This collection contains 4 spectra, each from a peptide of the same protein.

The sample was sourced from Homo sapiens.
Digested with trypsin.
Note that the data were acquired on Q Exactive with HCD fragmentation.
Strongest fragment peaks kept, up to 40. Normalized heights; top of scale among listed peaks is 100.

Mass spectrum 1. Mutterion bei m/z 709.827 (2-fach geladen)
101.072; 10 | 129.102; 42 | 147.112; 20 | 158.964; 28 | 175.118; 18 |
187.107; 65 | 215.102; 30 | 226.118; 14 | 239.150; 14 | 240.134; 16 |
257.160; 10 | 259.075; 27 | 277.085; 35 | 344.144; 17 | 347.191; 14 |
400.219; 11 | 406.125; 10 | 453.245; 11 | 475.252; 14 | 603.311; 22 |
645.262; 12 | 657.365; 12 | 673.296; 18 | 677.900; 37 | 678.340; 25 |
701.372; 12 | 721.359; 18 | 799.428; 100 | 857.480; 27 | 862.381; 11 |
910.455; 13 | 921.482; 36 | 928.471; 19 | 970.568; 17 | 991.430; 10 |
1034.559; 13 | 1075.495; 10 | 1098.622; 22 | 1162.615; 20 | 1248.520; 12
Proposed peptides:
* DVEM[Oxidation]EPVQQAEK, probability 0.99
Matched peaks:
Q immonium	101.072
y1-H2O+	129.102
y1+	147.112
a2+	187.107
b2+	215.102
b3+	344.144
y3+	347.191
y7++	400.219
EM[Oxidation]E internal	406.125
PVQQ internal	453.245
y4+	475.252
y5+	603.311
y7+	799.428
y8-H2O+	910.455
y8+	928.471
y9+	1075.495

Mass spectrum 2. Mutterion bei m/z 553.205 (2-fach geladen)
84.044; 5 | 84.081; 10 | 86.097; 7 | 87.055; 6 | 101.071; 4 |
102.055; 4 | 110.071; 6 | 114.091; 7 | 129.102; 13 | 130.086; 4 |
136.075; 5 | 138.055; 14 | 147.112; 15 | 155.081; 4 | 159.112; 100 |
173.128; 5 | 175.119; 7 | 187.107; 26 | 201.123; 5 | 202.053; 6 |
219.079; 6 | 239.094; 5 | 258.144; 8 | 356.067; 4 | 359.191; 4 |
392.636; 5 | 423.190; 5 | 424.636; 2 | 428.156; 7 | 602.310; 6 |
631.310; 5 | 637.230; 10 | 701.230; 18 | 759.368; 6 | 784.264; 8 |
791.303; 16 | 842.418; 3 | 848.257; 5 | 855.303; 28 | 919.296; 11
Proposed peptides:
* SVAM[Oxidation]C[Methylthio]EM[Oxidation]EK, probability 0.99
Matched peaks:
E-H2O immonium	84.044
K-NH3 immonium	84.081
E immonium	102.055
y1-H2O+	129.102
y1-NH3+	130.086
y1+	147.112
a2+	159.112
b2+	187.107
AM[Oxidation] internal	219.079
b3+	258.144
y3-CH4SO+	359.191
y6-CH4SO++	392.636
y3+	423.190
y6++	424.636
y5-CH4SO+	637.230
y5+	701.230
y6-CH4SO+	784.264
y6+	848.257
y7-CH4SO+	855.303
y7+	919.296

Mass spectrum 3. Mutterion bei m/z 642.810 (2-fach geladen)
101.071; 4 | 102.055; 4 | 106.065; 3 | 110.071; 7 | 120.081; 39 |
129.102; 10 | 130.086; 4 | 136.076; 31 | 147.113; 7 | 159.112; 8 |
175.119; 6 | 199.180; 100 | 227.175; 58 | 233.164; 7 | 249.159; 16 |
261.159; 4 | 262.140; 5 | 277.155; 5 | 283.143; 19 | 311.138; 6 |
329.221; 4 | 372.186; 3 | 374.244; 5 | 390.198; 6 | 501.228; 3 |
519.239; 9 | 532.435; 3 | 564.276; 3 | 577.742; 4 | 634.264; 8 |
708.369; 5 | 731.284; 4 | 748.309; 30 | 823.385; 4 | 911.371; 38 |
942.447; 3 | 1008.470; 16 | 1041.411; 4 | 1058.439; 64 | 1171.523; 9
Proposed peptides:
* ILFYNDEQDK, probability 0.99
Matched peaks:
Q immonium	101.071
E immonium	102.055
F immonium	120.081
y1-H2O+	129.102
y1-NH3+	130.086
Y immonium	136.076
y1+	147.113
a2+	199.180
b2+	227.175
LF-CO internal	233.164
LF internal	261.159
y2+	262.140
FY-CO internal	283.143
FY internal	311.138
y3-H2O+	372.186
b3+	374.244
y3+	390.198
y4-H2O+	501.228
y4+	519.239
y5+	634.264
y6-NH3+	731.284
y6+	748.309
y7+	911.371
y8-NH3+	1041.411
y8+	1058.439
y9+	1171.523

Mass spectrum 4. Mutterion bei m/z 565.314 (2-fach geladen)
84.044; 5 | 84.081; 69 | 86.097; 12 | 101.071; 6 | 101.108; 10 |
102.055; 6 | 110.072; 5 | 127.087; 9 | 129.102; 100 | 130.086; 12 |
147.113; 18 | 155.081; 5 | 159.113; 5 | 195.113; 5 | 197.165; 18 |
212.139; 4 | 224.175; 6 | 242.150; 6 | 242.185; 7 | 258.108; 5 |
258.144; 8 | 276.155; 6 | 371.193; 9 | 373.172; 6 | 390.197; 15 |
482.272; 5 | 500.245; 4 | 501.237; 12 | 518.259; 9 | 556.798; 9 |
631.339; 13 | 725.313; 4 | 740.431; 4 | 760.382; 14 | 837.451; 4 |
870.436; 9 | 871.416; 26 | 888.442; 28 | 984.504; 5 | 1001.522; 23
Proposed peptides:
* KIQELQNEK, probability 0.99
Matched peaks:
E-H2O immonium	84.044
K-NH3 immonium	84.081
L/I immonium	86.097
Q immonium	101.071
a1+	101.108
E immonium	102.055
y1-H2O+	129.102
y1-NH3+	130.086
y1+	147.113
b2-H2O+	224.175
IQ internal	242.150
b2+	242.185
QE internal	258.108
y2-H2O+	258.144
y2+	276.155
IQE internal	371.193
y3-NH3+	373.172
y3+	390.197
y4-H2O+	500.245
y4+	518.259
precursor-NH3++	556.798
y5+	631.339
b6+	740.431
y6+	760.382
b7-NH3+	837.451
y7-H2O+	870.436
y7-NH3+	871.416
y7+	888.442
y8-NH3+	984.504
y8+	1001.522

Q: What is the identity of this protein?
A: Rho-associated protein kinase 1 (ROCK1, Q13464).

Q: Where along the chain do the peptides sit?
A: SVAMCEMEK (710-718), KIQELQNEK (877-885), ILFYNDEQDK (1150-1159), DVEMEPVQQAEK (1209-1220).

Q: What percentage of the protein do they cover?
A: Residues covered: 40; residues in the protein: 1354; coverage: 3%.